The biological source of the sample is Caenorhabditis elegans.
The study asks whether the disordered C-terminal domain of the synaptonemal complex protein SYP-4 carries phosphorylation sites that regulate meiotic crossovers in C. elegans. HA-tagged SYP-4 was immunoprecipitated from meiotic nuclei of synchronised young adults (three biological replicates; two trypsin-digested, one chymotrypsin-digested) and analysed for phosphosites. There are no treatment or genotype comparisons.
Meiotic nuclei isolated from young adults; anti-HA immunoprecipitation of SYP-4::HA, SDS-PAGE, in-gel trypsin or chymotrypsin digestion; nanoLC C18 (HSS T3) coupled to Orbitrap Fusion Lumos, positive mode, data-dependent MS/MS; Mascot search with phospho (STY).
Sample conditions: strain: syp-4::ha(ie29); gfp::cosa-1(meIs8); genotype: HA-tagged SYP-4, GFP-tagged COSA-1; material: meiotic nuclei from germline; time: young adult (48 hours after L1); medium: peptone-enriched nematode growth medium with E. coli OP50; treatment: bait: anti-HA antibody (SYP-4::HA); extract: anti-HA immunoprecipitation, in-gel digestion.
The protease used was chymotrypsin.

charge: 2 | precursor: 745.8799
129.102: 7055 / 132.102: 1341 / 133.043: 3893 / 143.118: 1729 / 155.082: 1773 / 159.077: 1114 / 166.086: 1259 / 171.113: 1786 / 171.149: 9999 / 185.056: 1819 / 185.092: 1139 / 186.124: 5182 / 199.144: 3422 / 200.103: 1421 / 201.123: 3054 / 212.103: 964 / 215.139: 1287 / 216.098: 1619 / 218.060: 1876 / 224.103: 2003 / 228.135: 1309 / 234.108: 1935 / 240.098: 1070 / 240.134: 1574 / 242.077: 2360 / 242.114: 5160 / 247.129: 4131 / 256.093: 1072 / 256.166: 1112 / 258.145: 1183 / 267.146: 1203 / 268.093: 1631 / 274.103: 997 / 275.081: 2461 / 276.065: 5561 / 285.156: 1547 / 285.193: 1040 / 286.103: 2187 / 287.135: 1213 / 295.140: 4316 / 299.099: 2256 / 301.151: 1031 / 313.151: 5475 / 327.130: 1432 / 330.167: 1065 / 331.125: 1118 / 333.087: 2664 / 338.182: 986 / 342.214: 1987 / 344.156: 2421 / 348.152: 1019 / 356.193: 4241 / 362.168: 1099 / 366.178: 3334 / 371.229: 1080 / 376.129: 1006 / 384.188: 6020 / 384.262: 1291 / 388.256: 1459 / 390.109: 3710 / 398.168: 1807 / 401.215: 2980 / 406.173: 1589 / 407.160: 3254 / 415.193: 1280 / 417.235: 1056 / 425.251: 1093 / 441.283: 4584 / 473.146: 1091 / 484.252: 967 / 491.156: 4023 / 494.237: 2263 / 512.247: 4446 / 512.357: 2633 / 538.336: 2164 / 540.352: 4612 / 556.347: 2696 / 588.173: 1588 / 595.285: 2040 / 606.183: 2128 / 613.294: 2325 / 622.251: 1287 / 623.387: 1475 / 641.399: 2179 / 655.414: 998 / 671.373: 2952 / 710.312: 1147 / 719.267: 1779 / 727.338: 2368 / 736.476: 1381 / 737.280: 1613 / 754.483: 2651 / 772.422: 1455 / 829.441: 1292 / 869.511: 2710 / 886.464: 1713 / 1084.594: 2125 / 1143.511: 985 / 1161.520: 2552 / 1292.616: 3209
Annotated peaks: {"132.102": "y1 +L", "247.129": "y2 +D", "407.160": "y3 +C[Carbamidomethyl]", "622.251": "y6 +TGG", "737.280": "y7 +D", "1292.616": "y13", "199.144": "b2 +VV", "256.166": "b3 +G", "384.262": "b4 +K", "441.283": "b5 +G", "540.352": "b6 +V", "641.399": "b7 +T", "754.483": "b8 +I", "869.511": "b9 +D", "1084.594": "b12 +TGG", "719.267": "y7-H2O", "623.387": "b7-H2O", "736.476": "b8-H2O", "171.149": "a2", "512.357": "a6", "216.098": "int(TGG)", "240.134": "int(GVT-H2O)", "256.093": "int(DTG-H2O)", "258.145": "int(GVT)", "274.103": "int(DTG)", "275.081": "int(GGC[Carbamidomethyl])", "285.193": "int(VGK)", "330.167": "int(TID)", "331.125": "int(DTGG)", "333.087": "int(GC[Carbamidomethyl]D)", "342.214": "int(VGKG)", "371.229": "int(GVTI)", "376.129": "int(TGGC[Carbamidomethyl])", "390.109": "int(GGC[Carbamidomethyl]D)", "133.043": "imm C(cam)"}
Potential peptides:
1. VVGKGVTIDTGGC[Carbamidomethyl]DL, probability 99%
PTMs: carbamidomethylation on C13
Chemical formula: C62H107N17O23S
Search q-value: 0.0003
From protein: Putative aminopeptidase W07G4.4 (lap-2, Q27245)
Species: Caenorhabditis elegans
Observed mass: 1489.745 Da
Residues the ladder does not order: T10-G12